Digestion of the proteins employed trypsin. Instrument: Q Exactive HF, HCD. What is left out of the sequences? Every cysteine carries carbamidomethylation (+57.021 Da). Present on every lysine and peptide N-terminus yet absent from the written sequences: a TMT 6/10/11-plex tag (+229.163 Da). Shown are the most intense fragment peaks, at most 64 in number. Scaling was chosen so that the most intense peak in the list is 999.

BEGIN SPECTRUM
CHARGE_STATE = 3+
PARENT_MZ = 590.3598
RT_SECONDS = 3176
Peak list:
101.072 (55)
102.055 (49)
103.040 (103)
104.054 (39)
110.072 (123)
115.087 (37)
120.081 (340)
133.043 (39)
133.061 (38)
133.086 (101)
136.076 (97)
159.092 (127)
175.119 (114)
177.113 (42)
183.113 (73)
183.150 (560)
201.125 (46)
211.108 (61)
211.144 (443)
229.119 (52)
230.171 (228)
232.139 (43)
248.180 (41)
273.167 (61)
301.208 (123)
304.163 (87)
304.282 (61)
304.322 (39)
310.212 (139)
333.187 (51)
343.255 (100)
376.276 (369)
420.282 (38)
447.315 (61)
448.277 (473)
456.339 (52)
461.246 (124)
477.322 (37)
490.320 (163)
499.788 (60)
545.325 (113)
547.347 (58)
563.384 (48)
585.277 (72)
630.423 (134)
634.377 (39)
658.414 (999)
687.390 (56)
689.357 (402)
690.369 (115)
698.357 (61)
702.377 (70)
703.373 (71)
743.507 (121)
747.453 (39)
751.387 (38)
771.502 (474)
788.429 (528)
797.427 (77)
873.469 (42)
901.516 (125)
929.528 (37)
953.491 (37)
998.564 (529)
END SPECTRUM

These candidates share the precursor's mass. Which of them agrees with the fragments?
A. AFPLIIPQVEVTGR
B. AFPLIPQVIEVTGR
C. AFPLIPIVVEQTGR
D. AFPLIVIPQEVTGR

C, namely AFPLIPIVVEQTGR.

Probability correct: 99%
Matched peaks:
- 658.414: b4
- 183.150: internal PL-CO
- 998.564: y9
- 788.429: y7
- 771.502: b5
- 448.277: b2
- 211.144: internal PL
- 689.357: y6
- 120.081: immonium F
- 230.171: intact tag
- 310.212: internal PIV
- 630.423: a4
- 901.516: y8
- 461.246: y4
- 301.208: b1
- 743.507: a5
- 175.119: y1
- 545.325: b3
- 211.108: internal VE-H2O
- 499.788: y9²⁺
- 101.072: immonium Q
- 229.119: internal VE
- 333.187: y3
- 102.055: immonium E
- 201.125: internal VE-CO
- 232.139: y2
- 420.282: a2